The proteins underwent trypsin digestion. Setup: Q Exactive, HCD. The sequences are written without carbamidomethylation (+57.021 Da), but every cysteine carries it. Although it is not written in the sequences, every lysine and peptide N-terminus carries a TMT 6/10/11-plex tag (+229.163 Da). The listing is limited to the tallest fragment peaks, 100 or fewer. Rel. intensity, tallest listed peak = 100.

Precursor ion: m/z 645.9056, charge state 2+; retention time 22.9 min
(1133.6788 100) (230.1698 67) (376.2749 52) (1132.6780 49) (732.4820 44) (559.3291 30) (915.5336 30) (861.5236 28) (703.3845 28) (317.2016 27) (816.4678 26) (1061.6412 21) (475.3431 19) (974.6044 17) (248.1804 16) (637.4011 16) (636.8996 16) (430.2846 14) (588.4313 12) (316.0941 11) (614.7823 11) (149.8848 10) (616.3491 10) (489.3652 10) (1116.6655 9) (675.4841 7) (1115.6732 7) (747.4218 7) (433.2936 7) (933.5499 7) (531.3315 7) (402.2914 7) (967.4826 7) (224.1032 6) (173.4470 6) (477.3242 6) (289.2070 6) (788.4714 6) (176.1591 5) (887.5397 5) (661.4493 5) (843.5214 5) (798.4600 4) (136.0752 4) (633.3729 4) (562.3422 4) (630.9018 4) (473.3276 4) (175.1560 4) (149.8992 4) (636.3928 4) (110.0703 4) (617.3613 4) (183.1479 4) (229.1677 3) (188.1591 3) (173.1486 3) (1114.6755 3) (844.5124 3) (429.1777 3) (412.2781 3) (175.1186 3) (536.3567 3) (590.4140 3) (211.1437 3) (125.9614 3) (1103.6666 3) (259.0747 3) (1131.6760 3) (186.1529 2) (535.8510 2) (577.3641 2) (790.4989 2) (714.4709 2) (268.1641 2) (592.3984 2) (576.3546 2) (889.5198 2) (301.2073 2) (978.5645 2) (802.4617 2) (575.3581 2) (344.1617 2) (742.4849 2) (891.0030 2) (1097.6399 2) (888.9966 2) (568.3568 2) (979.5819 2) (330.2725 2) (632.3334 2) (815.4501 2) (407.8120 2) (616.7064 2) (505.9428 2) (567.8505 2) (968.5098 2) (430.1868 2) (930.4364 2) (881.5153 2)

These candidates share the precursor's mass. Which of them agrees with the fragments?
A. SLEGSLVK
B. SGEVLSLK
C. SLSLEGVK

A fits best.

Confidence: 99%
Assigned peaks: 230.1698 is tag ion | 289.2070 is a1 | 317.2016 is b1 | 376.2749 is y1 | 402.2914 is a2 | 412.2781 is b2-H2O | 430.2846 is b2 | 475.3431 is y2 | 531.3315 is a3 | 559.3291 is b3 | 588.4313 is y3 | 616.3491 is b4 | 636.8996 is parent-H2O^2 | 637.4011 is parent-H2O^2 M+1 | 703.3845 is b5 | 714.4709 is y5-H2O | 732.4820 is y5 | 788.4714 is a6 | 798.4600 is b6-H2O | 816.4678 is b6 | 843.5214 is y6-H2O | 861.5236 is y6 | 887.5397 is a7 | 915.5336 is b7 | 974.6044 is y7